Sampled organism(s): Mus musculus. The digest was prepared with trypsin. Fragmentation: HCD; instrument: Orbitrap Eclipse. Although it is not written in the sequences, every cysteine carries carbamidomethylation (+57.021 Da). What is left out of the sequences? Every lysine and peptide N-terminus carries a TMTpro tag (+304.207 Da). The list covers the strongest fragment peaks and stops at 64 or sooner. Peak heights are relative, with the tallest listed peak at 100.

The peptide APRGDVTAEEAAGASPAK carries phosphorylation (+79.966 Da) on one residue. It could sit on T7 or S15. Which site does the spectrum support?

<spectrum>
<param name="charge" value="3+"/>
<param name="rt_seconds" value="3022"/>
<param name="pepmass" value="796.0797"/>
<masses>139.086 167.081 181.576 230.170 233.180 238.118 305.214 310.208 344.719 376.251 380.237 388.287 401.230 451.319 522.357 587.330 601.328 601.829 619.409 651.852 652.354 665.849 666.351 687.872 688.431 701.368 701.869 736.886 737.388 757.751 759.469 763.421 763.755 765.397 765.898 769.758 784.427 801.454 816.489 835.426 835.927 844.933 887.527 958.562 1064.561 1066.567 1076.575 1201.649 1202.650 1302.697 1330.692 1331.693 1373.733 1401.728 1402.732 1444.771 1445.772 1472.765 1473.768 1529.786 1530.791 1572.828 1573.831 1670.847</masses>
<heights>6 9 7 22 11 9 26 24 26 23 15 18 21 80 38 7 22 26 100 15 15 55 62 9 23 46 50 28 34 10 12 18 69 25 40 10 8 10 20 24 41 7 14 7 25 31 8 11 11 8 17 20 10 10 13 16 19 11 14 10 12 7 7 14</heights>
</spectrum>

S15 carries the modification: APRGDVTAEEAAGAS[Phospho]PAK. The ions b10²⁺ at 665.849, b11²⁺ at 701.368 and b12²⁺ at 736.886 fit S15 and not T7.

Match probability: 99%
Ion assignments: whole tag = 305.214; y3²⁺ = 310.208; y4-H3PO4²⁺ = 344.719; b1 = 376.251; y5-H3PO4²⁺ = 380.237; b5²⁺ = 401.230; y1 = 451.319; y2 = 522.357; b9²⁺ = 601.328; b9²⁺+i = 601.829; y3 = 619.409; b10²⁺ = 665.849; b10²⁺+i = 666.351; y4-H3PO4 = 688.431; b11²⁺ = 701.368; b11²⁺+i = 701.869; b12²⁺ = 736.886; b12²⁺+i = 737.388; y5-H3PO4 = 759.469; precursor-H3PO4³⁺ = 763.421; b13²⁺ = 765.397; b13²⁺+i = 765.898; b5-NH3 = 784.427; b5 = 801.454; y6-H3PO4 = 816.489; b15-H3PO4²⁺ = 835.426; b15-H3PO4²⁺+i = 835.927; y7-H3PO4 = 887.527; y8-H3PO4 = 958.562; b9 = 1201.649; b9+i = 1202.650; a10 = 1302.697; b10 = 1330.692; b10+i = 1331.693; a11 = 1373.733; b11 = 1401.728; b11+i = 1402.732; a12 = 1444.771; a12+i = 1445.772; b12 = 1472.765; b12+i = 1473.768; b13 = 1529.786; b13+i = 1530.791